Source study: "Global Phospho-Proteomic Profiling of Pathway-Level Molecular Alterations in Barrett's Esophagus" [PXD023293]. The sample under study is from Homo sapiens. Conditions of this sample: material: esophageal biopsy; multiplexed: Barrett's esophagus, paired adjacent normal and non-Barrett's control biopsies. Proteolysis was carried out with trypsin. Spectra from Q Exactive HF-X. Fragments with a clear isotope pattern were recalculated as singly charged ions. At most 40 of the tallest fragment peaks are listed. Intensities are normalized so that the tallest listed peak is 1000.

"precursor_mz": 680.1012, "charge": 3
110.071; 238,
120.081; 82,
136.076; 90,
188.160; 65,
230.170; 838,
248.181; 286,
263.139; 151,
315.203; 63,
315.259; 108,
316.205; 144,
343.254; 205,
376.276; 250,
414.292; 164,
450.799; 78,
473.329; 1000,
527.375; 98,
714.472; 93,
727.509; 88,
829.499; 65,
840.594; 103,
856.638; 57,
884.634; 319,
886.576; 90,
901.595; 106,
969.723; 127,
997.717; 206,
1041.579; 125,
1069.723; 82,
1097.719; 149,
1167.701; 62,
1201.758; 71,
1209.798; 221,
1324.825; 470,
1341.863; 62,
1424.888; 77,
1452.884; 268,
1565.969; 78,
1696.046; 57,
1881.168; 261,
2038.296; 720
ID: (tmt)-LAIK(tmt)LPDDQIPK(tmt) - 0.99
PTMs: a TMT 6/10/11-plex tag on the N-terminus, a TMT 6/10/11-plex tag on K4 and a TMT 6/10/11-plex tag on K12
Molecular formula: C86[13C]12H167N18[15N]3O24
Precursor error: +0.6 ppm
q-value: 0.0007
Protein: ATP-dependent 6-phosphofructokinase, platelet type (PFKP, Q01813)
Protein's organism: Homo sapiens
Residues the ladder does not order: P6-D7
Peaks accounted for: 376.28 y1, 473.33 y2, 714.47 y4, 829.50 y5, 1041.58 y7, 1696.05 y11, 343.25 b1, 414.29 b2, 527.38 b3, 884.63 b4, 997.72 b5, 1209.80 b7, 1324.83 b8, 1452.88 b9, 1565.97 b10, 315.26 a1, 856.64 a4, 969.72 a5, 1424.89 a9, 2038.30 precursor, 230.17 cleaved tag